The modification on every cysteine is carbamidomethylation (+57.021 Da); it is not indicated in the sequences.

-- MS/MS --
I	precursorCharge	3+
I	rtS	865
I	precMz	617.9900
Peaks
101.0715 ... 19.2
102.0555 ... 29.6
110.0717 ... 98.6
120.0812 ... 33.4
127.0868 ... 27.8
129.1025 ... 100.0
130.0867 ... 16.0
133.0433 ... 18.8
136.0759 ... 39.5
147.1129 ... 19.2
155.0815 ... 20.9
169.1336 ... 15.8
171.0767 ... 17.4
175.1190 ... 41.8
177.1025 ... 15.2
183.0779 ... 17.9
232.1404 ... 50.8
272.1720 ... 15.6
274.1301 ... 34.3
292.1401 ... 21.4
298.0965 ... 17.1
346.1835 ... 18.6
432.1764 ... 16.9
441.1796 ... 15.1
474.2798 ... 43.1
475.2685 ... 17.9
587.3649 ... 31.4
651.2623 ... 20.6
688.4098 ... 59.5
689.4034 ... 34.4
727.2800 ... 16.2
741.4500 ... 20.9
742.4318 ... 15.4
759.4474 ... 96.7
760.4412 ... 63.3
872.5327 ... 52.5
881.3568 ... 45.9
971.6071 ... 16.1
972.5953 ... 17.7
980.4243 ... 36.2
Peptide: GPHCAQTEVIATLKNGR - firm, 99%
Molecular formula: C77H130N26O25S
Monoisotopic mass: 1850.9421 Da
Share of listed intensity explained: 64%
Organism: Homo sapiens
Stretches of unproven order: G1-P2, C4-Q6, T7-E8
Matched peaks:
- 110.0717: immonium H
- 759.4474: y7
- 688.4098: y6
- 872.5327: y8
- 232.1404: y2
- 881.3568: b8
- 474.2798: y4
- 175.1190: y1
- 980.4243: b9
- 274.1301: b3-H2O
- 587.3649: y5
- 102.0555: immonium E
- 127.0868: a2
- 292.1401: b3
- 155.0815: b2
- 651.2623: b6
- 101.0715: immonium Q
- 133.0433: immonium C(cam)
- 346.1835: y3
- 298.0965: int(HC)
- 432.1764: b8-H2O++
- 971.6071: y9
- 441.1796: b8++

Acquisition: Source species: Homo sapiens. The sample: material: cell culture supernatant; extract: secreted protein fraction; treatment: interleukin 1-beta; method: data-dependent LC-MS/MS, Q Exactive, label-free. MS2 fragmentation method: HCD.